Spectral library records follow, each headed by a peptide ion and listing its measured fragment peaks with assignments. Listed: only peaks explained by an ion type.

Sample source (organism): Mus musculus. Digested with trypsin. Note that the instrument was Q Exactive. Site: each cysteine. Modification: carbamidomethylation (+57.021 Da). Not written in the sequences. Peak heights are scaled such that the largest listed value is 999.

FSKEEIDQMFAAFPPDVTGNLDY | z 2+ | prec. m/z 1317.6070
120.080 28 imm F
172.071 19 int. GN
213.085 13 int. PD
228.134 12 int. NL
244.092 17 int. DQ
273.118 28 int. TGN
310.138 70 int. PPD
312.154 15 int. PDV
375.133 12 int. DQM
386.201 15 int. TGNL
400.181 11 int. GNLD
409.207 83 int. PPDV
492.244 51 b4
510.254 63 int. PPDVT
621.287 41 b5
664.282 43 y6-18
682.308 38 y6
734.368 52 b6
763.362 11 y7-18
781.376 14 y7
812.369 37 b14-18^2
831.387 15 b7-18
849.397 36 b7
927.434 29 b16^2
959.439 15 b8-18
977.449 40 b8
993.447 68 y9
1072.488 33 y10-18
1073.475 67 y10-17
1090.500 999 y10
1108.487 45 b9
1237.569 77 y11
1255.568 28 b10
1308.580 14 prec-18^2
1309.584 25 b11-17
1326.591 33 b11
1379.620 20 b12-18
1397.625 75 b12
1544.703 74 b13
Conf.: very high

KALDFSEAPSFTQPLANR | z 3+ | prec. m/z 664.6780
101.071 31 imm Q
120.081 247 imm F
157.097 24 int. PS-28
167.081 36 int. PS-18
175.118 52 y1
183.149 40 int. PL-28
185.091 39 int. PS
211.143 29 int. PL
230.112 41 int. TQ
235.106 20 int. FS
272.134 20 y2-17
313.222 18 b3
360.198 66 y3
428.248 28 b4
433.208 19 int. PSFT
473.281 80 y4
553.308 64 y5-17
561.264 22 int. PSFTQ
570.334 999 y5
575.319 38 b5
681.367 71 y6-17
698.392 136 y6
791.390 129 b7
799.439 193 y7
834.427 36 a8
844.416 47 b8-18
862.427 318 b8
946.508 70 y8
1028.501 116 b10-18
1033.538 80 y9
1046.512 110 b10
1112.578 50 y10-18
1130.590 86 y10
1193.577 46 b11
1276.613 21 b12-18
1294.617 35 b12
Conf.: very high